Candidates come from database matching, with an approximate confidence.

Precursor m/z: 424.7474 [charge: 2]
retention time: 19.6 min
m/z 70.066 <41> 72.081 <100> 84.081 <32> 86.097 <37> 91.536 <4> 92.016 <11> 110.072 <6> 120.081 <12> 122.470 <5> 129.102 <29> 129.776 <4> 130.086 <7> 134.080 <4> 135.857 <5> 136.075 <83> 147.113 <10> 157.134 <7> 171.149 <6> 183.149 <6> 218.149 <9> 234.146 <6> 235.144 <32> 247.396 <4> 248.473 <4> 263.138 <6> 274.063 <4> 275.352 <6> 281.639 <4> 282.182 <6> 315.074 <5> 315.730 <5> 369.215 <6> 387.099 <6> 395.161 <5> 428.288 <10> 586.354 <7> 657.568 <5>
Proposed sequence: VYASPLAK - 55%
Identified fragments:
ion	m/z
imm. P	70.066
imm. V	72.081
imm. K-NH3	84.081
imm. L/I	86.097
y1-H2O	129.102
y1-NH3	130.086
imm. Y	136.075
y1	147.113
y2	218.149
a2	235.144
b2	263.138
internal-PLA	282.182
internal-ASPL	369.215
y4	428.288
y6	586.354

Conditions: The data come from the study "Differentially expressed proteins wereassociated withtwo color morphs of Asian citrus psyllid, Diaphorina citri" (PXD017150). Sample origin: Diaphorina citri. The proteins had been digested by trypsin. Recorded on Q Exactive.